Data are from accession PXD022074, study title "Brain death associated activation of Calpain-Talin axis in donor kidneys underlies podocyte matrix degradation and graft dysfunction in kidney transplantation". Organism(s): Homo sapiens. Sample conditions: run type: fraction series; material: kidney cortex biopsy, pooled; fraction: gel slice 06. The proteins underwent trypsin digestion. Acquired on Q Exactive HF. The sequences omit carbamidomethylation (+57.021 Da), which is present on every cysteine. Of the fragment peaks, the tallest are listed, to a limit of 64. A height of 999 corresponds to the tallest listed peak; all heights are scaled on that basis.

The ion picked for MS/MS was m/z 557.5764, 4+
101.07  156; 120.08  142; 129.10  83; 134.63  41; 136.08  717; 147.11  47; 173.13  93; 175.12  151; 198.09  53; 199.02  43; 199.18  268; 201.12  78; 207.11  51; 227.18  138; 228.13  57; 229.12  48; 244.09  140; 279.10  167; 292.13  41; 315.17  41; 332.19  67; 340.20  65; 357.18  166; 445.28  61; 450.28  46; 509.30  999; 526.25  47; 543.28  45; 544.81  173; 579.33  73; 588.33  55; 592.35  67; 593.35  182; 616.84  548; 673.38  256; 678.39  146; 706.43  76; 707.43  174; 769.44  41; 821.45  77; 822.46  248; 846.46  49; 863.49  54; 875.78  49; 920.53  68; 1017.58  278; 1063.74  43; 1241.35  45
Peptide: LILNEVSLLGSAPGGKVEFKR
Certainty: firm, 99%
Could also be: n/a
Modifications: none | Molecular formula: C101H171N27O29 | Theoretical neutral mass: 2226.2736 Da | Error: +1.3 ppm | Backbone bonds with an ion: 12 of 20 | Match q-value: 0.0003 | Precursor neutral mass: 2226.276 Da | Order not fixed by the main ion series: L3-S7, G14-K16, F19-K20
Labelled peaks: y1 = 175.12; y3 = 450.28; y4 = 579.33; y5 = 678.39; y8 = 920.53; y9 = 1017.58; y9++ = 509.30; y10++ = 544.81; y11++ = 588.33; y12++ = 616.84; y13++ = 673.38; b2 = 227.18; b7 = 769.44; a2 = 199.18; internal-SL-CO = 173.13; internal-SL = 201.12; internal-LN = 228.13; internal-EV = 229.12; internal-NE = 244.09; internal-PGGK = 340.20; internal-LNE = 357.18; imm(F) = 120.08